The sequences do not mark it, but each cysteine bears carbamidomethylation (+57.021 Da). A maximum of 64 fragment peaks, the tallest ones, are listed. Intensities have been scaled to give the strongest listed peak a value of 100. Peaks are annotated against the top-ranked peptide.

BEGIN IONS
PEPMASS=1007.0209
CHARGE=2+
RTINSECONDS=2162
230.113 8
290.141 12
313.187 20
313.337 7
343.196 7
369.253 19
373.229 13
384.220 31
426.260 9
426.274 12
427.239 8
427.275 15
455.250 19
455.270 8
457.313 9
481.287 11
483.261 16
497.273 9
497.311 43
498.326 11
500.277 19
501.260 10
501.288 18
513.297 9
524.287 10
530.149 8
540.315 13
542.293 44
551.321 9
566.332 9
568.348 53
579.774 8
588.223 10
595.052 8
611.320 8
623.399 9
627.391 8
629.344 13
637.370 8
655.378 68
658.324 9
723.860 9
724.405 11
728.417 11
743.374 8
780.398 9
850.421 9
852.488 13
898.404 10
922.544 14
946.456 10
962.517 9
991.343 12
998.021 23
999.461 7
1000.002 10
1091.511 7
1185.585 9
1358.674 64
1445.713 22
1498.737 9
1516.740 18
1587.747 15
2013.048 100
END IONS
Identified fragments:
* 290.141 = y2
* 500.277 = y4
* 743.374 = y6
* 1091.511 = y9
* 1358.674 = y12
* 1445.713 = y13
* 1516.740 = y14
* 1587.747 = y15
* 313.187 = b3
* 426.274 = b4
* 497.311 = b5
* 568.348 = b6
* 655.378 = b7
* 922.544 = b10
* 483.261 = y4-NH3
* 611.320 = y5-NH3
* 1498.737 = y14-H2O
* 551.321 = b6-NH3
* 637.370 = b7-H2O
* 962.517 = b11-NH3
* 998.021 = precursor-H2O++
* 2013.048 = precursor
* 230.113 = internal AAS
* 343.196 = internal IAAS
* 369.253 = internal IIAA
Top candidate: AQIIAASPVAGQYDQPLDR (0.99)
PTMs: none | Calculated monoisotopic mass: 2012.0327 Da | Precursor mass error: -2.7 ppm | Share of listed intensity explained: 56% | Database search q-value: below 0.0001 | Source protein: Helicase HerA-like C-terminal domain-containing protein (BruAb1_0585, Q57EH1) | Location: 404-422 | Species: Brucella abortus

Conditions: Sample source (organism): Brucella abortus. Experimental condition: material: cell lysate; extract: Strep-tag affinity pull-down of MpcA (MagStrep XT beads). Protease used: trypsin. Spectrometer: timsTOF Pro.